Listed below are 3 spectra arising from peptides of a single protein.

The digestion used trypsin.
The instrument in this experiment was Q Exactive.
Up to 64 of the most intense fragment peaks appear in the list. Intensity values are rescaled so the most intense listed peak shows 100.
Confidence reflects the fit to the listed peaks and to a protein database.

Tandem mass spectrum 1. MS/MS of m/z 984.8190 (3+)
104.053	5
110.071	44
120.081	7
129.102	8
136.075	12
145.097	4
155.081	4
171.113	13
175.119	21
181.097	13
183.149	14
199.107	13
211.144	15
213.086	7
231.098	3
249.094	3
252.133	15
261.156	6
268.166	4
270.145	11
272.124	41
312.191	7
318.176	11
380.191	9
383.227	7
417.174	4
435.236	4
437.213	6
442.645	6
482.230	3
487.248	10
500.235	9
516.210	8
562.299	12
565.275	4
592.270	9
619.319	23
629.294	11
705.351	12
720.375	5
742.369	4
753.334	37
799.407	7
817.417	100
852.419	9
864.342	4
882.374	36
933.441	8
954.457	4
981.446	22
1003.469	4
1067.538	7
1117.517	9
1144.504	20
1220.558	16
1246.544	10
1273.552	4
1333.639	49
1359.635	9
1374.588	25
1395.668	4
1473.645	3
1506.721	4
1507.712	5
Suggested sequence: LPTAMDLPDLHELFIENADPTGPFGNK
Match probability: 0.99
Peak assignments: {"y8+": 817.417, "b12+": 1333.639, "imm(H)": 110.071, "y6+": 619.319, "b2+": 211.144, "internal PTA-H2O": 252.133, "a2+": 183.149, "internal PT-CO": 171.113, "internal PT-H2O": 181.097, "internal PT": 199.107, "y5+": 562.299, "internal PDLHEL": 705.351, "internal PTA": 270.145, "b6+": 629.294, "y3+": 318.176, "internal PDLHE": 592.270, "y13+": 1359.635, "internal LHE": 380.191, "y11+": 1117.517, "y1-H2O+": 129.102, "internal PTAMD": 516.210, "b4+": 383.227, "imm(F)": 120.081, "b10+": 1067.538, "internal PD": 213.086, "b3+": 312.191, "y8-H2O+": 799.407, "y2+": 261.156, "imm(M)": 104.053, "y7+": 720.375, "y14+ iso1": 1507.712, "y10+": 1003.469, "b9+": 954.457, "y14+": 1506.721, "b7+": 742.369, "internal GP": 155.081}

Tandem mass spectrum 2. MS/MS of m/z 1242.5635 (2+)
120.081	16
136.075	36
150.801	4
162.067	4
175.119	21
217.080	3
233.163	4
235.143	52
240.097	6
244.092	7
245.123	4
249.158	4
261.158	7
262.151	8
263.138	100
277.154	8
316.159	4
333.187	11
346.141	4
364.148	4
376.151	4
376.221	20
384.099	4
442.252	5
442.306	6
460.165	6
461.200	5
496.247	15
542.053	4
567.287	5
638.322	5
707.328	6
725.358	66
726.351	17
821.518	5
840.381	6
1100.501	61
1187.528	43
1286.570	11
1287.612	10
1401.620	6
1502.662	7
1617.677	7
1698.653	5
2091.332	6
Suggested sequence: VYIFSEQDTDVSPYDSAAYASR
Match probability: 0.99
Peak assignments: {"b2+": 263.138, "y7+": 725.358, "y10+": 1100.501, "a2+": 235.143, "y11+": 1187.528, "imm(Y)": 136.075, "y1+": 175.119, "b3+": 376.221, "imm(F)": 120.081, "y4+": 496.247, "y3+": 333.187, "y2+": 262.151, "internal YI": 277.154, "internal IF": 261.158, "y14+": 1502.662, "internal QD": 244.092, "y8+": 840.381, "internal SEQD": 460.165, "y13+": 1401.620, "y6+": 638.322, "y5+": 567.287, "internal FSE-H2O": 346.141, "internal FSE": 364.148, "internal PYD": 376.151, "y3-NH3+": 316.159, "y2-NH3+": 245.123, "internal YI-CO": 249.158, "internal IF-CO": 233.163, "internal SE": 217.080}

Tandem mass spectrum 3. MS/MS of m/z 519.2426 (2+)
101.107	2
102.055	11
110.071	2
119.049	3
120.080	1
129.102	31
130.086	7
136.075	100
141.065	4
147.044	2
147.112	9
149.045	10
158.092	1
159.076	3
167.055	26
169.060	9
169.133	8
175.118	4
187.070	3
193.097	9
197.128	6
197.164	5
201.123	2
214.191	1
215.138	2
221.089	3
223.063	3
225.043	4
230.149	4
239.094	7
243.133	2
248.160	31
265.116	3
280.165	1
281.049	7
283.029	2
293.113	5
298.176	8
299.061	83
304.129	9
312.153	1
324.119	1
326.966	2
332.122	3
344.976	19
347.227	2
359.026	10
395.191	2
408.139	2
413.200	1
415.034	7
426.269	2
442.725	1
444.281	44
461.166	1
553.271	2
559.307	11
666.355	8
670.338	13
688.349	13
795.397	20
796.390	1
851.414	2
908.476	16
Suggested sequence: EGYEDPVTK
Match probability: 0.99
Peak assignments: {"imm(Y)": 136.075, "y4+": 444.281, "y2+": 248.160, "y1-H2O+": 129.102, "y6+": 688.349, "y6-H2O+": 670.338, "a1+": 102.055, "y5+": 559.307, "b2-H2O+": 169.060, "y1+": 147.112, "internal PV-CO": 169.133, "internal PVT": 298.176, "y1-NH3+": 130.086, "internal PV": 197.128, "internal YE": 293.113, "y2-H2O+": 230.149, "b2+": 187.070, "a2+": 159.076, "b3-H2O+": 332.122, "internal YE-CO": 265.116, "y3+": 347.227, "y7+": 851.414, "internal VT": 201.123, "imm(K)": 101.107, "internal YED": 408.139, "y4-H2O+": 426.269, "internal DPVT": 413.200, "internal PVT-H2O": 280.165, "internal DPV": 312.153, "b4-H2O+": 461.166}
Apparently also in the isolation window: KIEIQYSR, 2+, precursor 518.79. Ions: y1+ 175.118, y4+ 553.271, y5+ 666.355, y6+ 795.397, y7+ 908.476

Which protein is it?
Aldehyde oxidase/xanthine dehydrogenase a/b hammerhead domain-containing protein (HMPREF9195_01260, A0AA87TGM8, Treponema medium).

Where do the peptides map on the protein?
EGYEDPVTK (398-406), VYIFSEQDTDVSPYDSAAYASR (508-529), LPTAMDLPDLHELFIENADPTGPFGNK (689-715).

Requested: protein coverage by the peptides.
58 of 765 residues; coverage 8%.